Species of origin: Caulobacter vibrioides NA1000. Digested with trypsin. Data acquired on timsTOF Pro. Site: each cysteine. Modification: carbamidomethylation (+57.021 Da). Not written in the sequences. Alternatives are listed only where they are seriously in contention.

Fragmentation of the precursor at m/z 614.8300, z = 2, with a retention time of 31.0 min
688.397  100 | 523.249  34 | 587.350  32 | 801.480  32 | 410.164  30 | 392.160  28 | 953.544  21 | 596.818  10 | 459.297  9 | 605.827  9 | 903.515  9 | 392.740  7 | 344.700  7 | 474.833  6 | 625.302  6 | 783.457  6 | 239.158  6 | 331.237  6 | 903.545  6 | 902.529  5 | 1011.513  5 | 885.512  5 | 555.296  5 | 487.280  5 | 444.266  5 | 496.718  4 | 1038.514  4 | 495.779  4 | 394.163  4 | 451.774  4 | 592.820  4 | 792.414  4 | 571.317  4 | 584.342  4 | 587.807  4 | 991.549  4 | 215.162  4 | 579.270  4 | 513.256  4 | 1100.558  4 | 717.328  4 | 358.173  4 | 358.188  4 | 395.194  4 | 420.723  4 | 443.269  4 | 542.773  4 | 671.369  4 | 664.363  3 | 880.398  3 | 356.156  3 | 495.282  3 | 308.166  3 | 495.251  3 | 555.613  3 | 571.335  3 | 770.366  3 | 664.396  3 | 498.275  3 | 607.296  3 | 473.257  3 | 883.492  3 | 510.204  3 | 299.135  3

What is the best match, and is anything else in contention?
[Gln->pyro-Glu]-QGASTLTQQLAK
Estimated probability: 99%
Alternative assignments: none

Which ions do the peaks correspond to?
688.40 -> y6; 523.25 -> b6-H2O; 587.35 -> y5; 801.48 -> y7; 410.16 -> b5-H2O; 459.30 -> y4; 605.83 -> parent-H2O(2+); 344.70 -> y6(2+); 783.46 -> y7-H2O; 331.24 -> y3; 902.53 -> y8; 1011.51 -> b10; 885.51 -> y8-NH3; 451.77 -> y8(2+); 358.17 -> internal-TQQ; 671.37 -> y6-NH3; 495.28 -> y9(2+); 770.37 -> b8

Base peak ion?
Ion y6 is the peak at m/z 688.397: the last 6 residues (TQQLAK), charge 1+.

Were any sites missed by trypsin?
No missed sites.